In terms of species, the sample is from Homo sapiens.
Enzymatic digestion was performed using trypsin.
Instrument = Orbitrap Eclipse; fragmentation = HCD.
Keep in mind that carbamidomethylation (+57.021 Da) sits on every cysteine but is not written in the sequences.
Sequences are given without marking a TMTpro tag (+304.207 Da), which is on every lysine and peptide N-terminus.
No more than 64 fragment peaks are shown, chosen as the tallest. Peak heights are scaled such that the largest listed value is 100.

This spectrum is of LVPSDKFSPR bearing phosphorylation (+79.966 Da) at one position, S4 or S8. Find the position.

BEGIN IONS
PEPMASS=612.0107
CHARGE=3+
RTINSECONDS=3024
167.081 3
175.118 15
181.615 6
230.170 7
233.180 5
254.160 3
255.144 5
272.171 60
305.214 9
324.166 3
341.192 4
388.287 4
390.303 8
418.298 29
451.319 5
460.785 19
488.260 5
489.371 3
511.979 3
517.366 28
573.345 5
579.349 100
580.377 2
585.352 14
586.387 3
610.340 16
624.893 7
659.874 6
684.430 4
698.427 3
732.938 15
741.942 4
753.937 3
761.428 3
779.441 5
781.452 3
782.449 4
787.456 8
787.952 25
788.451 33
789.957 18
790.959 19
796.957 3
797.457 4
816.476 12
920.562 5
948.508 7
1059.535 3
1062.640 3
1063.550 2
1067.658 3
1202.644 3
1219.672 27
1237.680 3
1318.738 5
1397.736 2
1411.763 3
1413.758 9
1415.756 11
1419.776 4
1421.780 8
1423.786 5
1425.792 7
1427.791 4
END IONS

The site is S8: LVPSDKFS[Phospho]PR. When tested against b6²⁺ at 624.893, b7²⁺ at 698.427 and b5 at 816.476, the placement at S8 holds and the placement at S4 does not.

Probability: 99%
Interpreted peaks:
parent-H3PO4³⁺: 579.349
y2: 272.171
b1: 418.298
b2: 517.366
y8-H3PO4: 1219.672
y5-H3PO4²⁺: 460.785
y8-H3PO4²⁺: 610.340
y1: 175.118
b8-H3PO4²⁺: 732.938
b5: 816.476
intact tag: 305.214
a1: 390.303
b6²⁺: 624.893
y9-H3PO4²⁺: 659.874
y2-NH3: 255.144
y9-H3PO4: 1318.738
y4-H3PO4: 488.260
y5-H3PO4: 920.562
y3-H3PO4: 341.192
b7²⁺: 698.427
a2: 489.371
y2-H2O: 254.160
internal-KF: 580.377